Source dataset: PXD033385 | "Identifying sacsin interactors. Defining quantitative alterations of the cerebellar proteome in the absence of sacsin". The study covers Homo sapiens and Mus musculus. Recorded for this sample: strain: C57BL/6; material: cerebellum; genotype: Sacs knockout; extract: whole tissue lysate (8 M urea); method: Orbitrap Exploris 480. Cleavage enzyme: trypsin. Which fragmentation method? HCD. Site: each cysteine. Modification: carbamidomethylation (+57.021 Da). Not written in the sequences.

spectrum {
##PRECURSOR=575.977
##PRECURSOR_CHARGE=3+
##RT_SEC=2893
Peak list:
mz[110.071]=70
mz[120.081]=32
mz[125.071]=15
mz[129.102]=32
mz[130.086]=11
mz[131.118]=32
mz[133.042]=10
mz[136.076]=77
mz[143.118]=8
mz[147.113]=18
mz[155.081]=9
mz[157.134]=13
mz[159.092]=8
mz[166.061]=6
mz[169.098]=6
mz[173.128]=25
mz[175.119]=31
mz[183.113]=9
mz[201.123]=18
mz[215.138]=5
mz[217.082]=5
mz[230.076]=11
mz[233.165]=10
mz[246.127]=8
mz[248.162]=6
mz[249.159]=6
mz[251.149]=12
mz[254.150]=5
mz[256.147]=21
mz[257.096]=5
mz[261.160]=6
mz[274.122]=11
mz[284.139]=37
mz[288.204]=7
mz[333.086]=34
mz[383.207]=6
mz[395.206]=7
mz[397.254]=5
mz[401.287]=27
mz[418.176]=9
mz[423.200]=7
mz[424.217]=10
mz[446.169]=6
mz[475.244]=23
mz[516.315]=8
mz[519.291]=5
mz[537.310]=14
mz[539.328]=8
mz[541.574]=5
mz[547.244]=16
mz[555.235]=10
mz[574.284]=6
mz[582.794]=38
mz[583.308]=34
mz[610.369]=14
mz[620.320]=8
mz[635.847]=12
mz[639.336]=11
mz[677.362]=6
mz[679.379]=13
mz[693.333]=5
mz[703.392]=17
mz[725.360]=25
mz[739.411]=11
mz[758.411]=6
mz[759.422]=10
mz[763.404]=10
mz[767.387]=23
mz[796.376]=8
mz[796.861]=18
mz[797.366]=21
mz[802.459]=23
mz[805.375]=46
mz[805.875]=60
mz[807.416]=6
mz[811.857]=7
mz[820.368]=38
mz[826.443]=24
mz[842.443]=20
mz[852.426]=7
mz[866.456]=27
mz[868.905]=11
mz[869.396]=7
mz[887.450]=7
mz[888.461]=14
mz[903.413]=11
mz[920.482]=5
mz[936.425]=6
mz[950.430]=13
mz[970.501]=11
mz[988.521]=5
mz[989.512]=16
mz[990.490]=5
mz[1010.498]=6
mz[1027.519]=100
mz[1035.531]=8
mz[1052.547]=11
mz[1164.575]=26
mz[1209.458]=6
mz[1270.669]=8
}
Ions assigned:
y1 +K 147.113
y3 +HL 397.254
y5 +AA 539.328
y6 +A 610.369
y7 +E 739.411
y8 +S 826.443
y9 +Y 989.512
y12 +PAL 1270.669
y12^2 635.847
y15^2 +PGT 763.404
b2 +LS 201.123
y1-H2O 129.102
y1-NH3 130.086
y13-H2O^2 677.362
b2-H2O 183.113
a2 173.128
internal PGTPA 424.217
immonium H 110.071
immonium Y 136.076
Proposed peptide: LSPGTPALYSEAAAHLK, high
Chemical formula: C78H124N20O24 | Theoretical neutral mass: 1724.9097 Da | Share of listed intensity explained: 24% | Cleavages seen: 9 of 16 | From protein: Erythrocyte membrane protein band 4.1 like 4b (Epb41l4b, A2ALK6) | Protein positions: 541-557 | Taxon: Mus musculus | Neutral mass: 1724.909 Da | Order taken from the database: L1-S2, P3-T5, P6-L8, H15-L16